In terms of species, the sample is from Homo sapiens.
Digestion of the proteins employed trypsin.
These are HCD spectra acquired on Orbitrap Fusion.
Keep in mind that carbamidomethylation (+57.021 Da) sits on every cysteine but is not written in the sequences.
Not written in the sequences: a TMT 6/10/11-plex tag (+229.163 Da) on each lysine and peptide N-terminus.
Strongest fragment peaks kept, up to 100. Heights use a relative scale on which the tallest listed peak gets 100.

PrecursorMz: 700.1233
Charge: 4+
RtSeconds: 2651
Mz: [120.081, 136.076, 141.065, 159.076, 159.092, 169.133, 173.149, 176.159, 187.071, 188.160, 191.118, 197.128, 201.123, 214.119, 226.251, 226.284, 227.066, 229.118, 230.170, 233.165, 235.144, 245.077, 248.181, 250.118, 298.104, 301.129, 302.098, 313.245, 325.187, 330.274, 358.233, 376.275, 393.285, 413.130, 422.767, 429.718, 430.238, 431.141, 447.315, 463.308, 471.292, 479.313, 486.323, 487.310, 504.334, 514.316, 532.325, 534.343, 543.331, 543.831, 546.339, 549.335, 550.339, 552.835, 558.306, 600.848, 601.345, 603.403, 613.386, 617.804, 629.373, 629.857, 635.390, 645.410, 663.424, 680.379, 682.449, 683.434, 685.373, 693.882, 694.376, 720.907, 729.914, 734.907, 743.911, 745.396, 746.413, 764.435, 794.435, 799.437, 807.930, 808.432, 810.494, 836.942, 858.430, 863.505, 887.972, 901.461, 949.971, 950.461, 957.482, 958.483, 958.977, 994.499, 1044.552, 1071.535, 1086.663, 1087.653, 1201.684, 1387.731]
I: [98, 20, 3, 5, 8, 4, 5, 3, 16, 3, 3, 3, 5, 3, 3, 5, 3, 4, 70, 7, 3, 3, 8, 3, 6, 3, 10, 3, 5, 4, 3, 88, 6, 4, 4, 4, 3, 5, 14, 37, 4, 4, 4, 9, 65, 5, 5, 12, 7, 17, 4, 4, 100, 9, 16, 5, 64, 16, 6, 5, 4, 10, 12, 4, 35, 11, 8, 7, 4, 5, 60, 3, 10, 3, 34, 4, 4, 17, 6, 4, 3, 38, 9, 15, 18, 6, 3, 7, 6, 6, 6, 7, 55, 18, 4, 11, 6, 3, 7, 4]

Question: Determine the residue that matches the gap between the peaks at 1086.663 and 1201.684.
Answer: A residue mass of 115.027, that of asparagine (N) with deamidation, matches the observed gap of 115.021.

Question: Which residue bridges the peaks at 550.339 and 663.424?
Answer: The spacing comes out at 113.085. That corresponds to leucine or isoleucine (L/I), residue mass 113.084.

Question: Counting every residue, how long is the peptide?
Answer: Peptide length = 19 residues.

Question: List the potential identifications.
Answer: QKELEN[+0.9840]GEVEGEDAFLSSK
Confidence: confident
Next best: none in contention

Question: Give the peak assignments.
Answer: {"376.275": "y1 +K", "463.308": "y2 +S", "550.339": "y3 +S", "663.424": "y4 +L", "810.494": "y5 +F", "422.767": "b3(2+) +QKE", "479.313": "b4(2+) +L", "1086.663": "b5 +E", "543.831": "b5(2+)", "1201.684": "b6 +N[+0.9840]", "601.345": "b6(2+)", "629.857": "b7(2+) +G", "694.376": "b8(2+) +E", "743.911": "b9(2+) +V", "808.432": "b10(2+) +E", "836.942": "b11(2+) +G", "901.461": "b12(2+) +E", "958.977": "b13(2+) +D", "994.499": "b14(2+) +A", "532.325": "y3-H2O", "645.410": "y4-H2O", "685.373": "b8-H2O(2+)", "734.907": "b9-H2O(2+)", "949.971": "b13-H2O(2+)", "950.461": "b13-NH3(2+)", "159.076": "internal GE-CO", "187.071": "internal GE", "201.123": "internal LS", "227.066": "internal EN[+0.9840]-H2O", "229.118": "internal EV", "245.077": "internal EN[+0.9840]", "302.098": "internal EN[+0.9840]G", "431.141": "internal EN[+0.9840]GE", "487.310": "internal KE", "120.081": "imm. F", "230.170": "cleaved tag"}